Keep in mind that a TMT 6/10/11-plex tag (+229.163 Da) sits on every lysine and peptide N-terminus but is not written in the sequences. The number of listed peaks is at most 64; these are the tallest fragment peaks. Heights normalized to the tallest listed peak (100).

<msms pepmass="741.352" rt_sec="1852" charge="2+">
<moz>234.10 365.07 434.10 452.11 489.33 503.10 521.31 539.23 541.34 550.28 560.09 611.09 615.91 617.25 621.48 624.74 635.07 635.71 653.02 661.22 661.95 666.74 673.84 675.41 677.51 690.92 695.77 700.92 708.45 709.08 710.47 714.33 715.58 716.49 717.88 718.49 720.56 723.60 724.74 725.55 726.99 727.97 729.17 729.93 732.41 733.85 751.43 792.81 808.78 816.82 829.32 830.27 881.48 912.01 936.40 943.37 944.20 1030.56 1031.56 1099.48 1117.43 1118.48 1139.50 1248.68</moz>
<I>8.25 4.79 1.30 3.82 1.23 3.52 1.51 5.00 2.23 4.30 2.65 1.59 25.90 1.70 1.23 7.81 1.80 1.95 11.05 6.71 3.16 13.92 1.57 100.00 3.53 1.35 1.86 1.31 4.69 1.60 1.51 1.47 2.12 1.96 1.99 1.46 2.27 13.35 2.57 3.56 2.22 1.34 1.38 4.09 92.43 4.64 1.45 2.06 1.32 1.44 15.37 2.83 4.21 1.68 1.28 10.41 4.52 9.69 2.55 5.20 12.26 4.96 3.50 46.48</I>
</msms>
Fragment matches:
mz,ion
732.41,parent-H2O(2+)
1248.68,b9
829.32,b5
1117.43,b8
653.02,y6
943.37,b6
1030.56,b7
234.10,y2
1099.48,b8-H2O
539.23,y5
1118.48,b8+i
365.07,y3
944.20,b6+i
881.48,y8
452.11,y4
1139.50,y10
830.27,b5+i
1031.56,b7+i
Peptide call: LEEDINSSMTN, near certain, 99%
Modified residues: only the fixed ones | Chemical formula: C57[13C]4H101N14[15N]O25S | Monoisotopic mass: 1480.6918 Da | Matched intensity: 49% | Protein's organism: Homo sapiens | Cleavage: one end was not made by the enzyme

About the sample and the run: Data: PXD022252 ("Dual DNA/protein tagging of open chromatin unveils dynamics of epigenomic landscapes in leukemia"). Organism(s): Homo sapiens. Conditions of this sample: material: nuclear lysate; extract: streptavidin enrichment of biotin-tagged chromatin proteins. Protease used: trypsin. Setup: LTQ Orbitrap, CID. Low-resolution MS/MS; allow 0.5 m/z on fragment masses.